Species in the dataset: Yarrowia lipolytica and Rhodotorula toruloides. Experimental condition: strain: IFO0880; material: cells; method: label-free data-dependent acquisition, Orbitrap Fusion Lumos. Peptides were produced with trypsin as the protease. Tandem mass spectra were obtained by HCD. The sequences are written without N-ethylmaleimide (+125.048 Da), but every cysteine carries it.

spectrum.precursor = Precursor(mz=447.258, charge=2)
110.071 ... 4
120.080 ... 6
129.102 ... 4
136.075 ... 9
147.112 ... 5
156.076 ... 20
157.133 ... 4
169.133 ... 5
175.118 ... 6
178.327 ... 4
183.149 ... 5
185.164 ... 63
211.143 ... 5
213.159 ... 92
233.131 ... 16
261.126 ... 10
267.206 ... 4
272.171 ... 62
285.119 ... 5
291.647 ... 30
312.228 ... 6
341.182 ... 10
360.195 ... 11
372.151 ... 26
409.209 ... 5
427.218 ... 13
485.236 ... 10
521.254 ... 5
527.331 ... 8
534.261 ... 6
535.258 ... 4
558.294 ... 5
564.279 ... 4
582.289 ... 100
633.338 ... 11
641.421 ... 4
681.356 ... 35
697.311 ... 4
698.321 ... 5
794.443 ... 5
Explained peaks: 110.071 is imm H; 156.076 is y1; 183.149 is int(PI-CO); 185.164 is a2; 211.143 is int(PI); 213.159 is b2; 285.119 is y2; 291.647 is y5^2; 312.228 is b3; 341.182 is y6^2; 372.151 is y3; 427.218 is int(PISE); 485.236 is y4; 564.279 is y5-H2O; 582.289 is y5; 681.356 is y6; 794.443 is y7
Match: VLVPISEH
Confidence: very strong
Other possibilities: -
Modifications: none | Elemental formula: C41H68N10O12 | Calculated monoisotopic mass: 892.5018 Da | Cleavages seen: 7 of 7 | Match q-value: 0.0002 | Neutral mass: 892.501 Da | Termini: one end was not made by the enzyme